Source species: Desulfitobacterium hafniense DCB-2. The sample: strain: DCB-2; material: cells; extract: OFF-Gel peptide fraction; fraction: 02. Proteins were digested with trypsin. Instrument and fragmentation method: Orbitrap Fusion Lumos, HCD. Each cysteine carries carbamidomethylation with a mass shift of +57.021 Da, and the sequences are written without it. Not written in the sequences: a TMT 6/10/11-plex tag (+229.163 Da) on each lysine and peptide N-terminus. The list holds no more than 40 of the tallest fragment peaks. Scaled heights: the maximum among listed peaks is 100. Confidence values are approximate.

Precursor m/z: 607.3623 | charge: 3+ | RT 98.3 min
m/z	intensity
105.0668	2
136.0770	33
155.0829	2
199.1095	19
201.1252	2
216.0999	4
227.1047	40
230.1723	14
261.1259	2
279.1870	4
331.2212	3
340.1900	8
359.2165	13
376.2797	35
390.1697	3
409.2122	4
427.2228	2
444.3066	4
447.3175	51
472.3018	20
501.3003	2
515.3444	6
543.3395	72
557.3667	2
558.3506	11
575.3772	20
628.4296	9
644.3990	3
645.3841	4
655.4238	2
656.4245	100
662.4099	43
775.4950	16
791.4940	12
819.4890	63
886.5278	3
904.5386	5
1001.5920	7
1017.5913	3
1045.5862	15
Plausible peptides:
1. ELALYPELSQAK	99%
PTMs: only the fixed ones
Theoretical neutral mass: 1819.0497 Da
Error: +8.4 ppm
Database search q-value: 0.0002
From protein: Phosphoglucomutase (Dhaf_2815, B8FXC0)
Location: 215-226
Species: Desulfitobacterium hafniense
Fragment ions:
376.2797  y1 +K
447.3175  y2 +A
575.3772  y3 +Q
662.4099  y4 +S
775.4950  y5 +L
904.5386  y6 +E
1001.5920  y7 +P
501.3003  y7(2+)
359.2165  b1 +E
472.3018  b2 +L
543.3395  b3 +A
656.4245  b4 +L
819.4890  b5 +Y
1045.5862  b7 +PE
557.3667  y3-H2O
558.3506  y3-NH3
644.3990  y4-H2O
645.3841  y4-NH3
886.5278  y6-H2O
331.2212  a1
444.3066  a2
515.3444  a3
628.4296  a4
791.4940  a5
1017.5913  a7
199.1095  int. PE-CO
201.1252  int. LS
216.0999  int. SQ
227.1047  int. PE
261.1259  int. YP
340.1900  int. PEL
390.1697  int. YPE
427.2228  int. PELS
136.0770  immonium Y
230.1723  whole tag